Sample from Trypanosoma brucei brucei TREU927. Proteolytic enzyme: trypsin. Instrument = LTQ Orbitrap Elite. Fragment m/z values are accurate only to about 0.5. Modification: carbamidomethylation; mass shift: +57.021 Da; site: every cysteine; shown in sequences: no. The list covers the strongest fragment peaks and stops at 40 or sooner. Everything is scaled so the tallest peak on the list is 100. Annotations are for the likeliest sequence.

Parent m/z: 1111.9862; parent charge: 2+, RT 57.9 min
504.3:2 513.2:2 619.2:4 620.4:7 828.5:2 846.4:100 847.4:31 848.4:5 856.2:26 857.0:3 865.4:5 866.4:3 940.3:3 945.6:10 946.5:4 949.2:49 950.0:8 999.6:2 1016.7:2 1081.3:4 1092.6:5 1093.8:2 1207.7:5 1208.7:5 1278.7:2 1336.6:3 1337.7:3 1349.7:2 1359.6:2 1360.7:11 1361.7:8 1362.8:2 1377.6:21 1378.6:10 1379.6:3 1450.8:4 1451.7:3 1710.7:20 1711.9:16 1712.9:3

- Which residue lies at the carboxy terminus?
  R, that is, arginine.

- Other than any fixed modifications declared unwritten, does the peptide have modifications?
  No modification to report.

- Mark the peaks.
  620.4 y6
846.4 y8 +PE
945.6 y9 +V
1092.6 y10 +F
1207.7 y11 +D
1336.6 y12 +E
1450.8 y13 +N
1710.7 y15 +PY
856.2 y15^2+
949.2 y16^2+ +W
513.2 b3 +YYW
1278.7 b9
1377.6 b10 +V
828.5 y8-H2O
999.6 b7-NH3
1359.6 b10-H2O
1360.7 b10-NH3
847.4 y8 13C
946.5 y9 13C
1093.8 y10 13C
1337.7 y12 13C
1361.7 b10-NH3 13C
1378.6 b10 13C
1451.7 y13 13C
1711.9 y15 13C

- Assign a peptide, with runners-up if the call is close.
  YYWPYNEDFVPEGAETSR
Probability: 0.99

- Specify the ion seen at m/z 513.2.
  The peak at m/z 513.2 is b3: the first 3 residues (YYW), charge 1+.